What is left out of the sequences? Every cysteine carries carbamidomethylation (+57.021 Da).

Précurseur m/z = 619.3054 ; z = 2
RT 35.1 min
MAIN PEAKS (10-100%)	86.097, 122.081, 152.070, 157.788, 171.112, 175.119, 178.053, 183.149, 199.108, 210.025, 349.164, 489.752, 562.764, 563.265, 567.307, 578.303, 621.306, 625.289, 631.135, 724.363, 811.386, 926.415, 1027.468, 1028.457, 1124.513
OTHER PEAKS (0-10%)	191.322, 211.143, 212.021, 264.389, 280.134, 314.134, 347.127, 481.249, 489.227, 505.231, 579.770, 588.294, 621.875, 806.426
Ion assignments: 175.119 y1 +R, 625.289 y5, 724.363 y6 +V, 811.386 y7 +S, 926.415 y8 +D, 1027.468 y9 +T, 1124.513 y10 +P, 562.764 y10++, 211.143 b2 +IP, 505.231 y9-H2O++, 183.149 a2, 171.112 PT-CO internal, 199.108 PT internal, 314.134 PTD internal, 86.097 L/I immonium, 563.265 y10++ isotope
Proposed peptide: IPTDSVYTADR, probability 99%
PTMs: none; Molecular formula: C53H84N14O20; Calculated monoisotopic mass: 1236.5986 Da; Matched intensity: 59%; Cleavages seen: 7 of 10; Source protein: Slr1028 protein (slr1028, P73139); Location: 3488-3498; Organism: Synechocystis sp.; Measured neutral mass: 1236.596 Da; Residues whose order the peaks leave open: Y7-D10

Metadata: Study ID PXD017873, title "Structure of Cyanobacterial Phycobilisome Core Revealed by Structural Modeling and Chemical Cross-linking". The biological source of the sample is Synechocystis sp. PCC 6803 substr. GT-S. The sample: treatment: BS3 chemical cross-linking. Digestion was done with trypsin. Measurements were performed with Q Exactive HF as the instrument.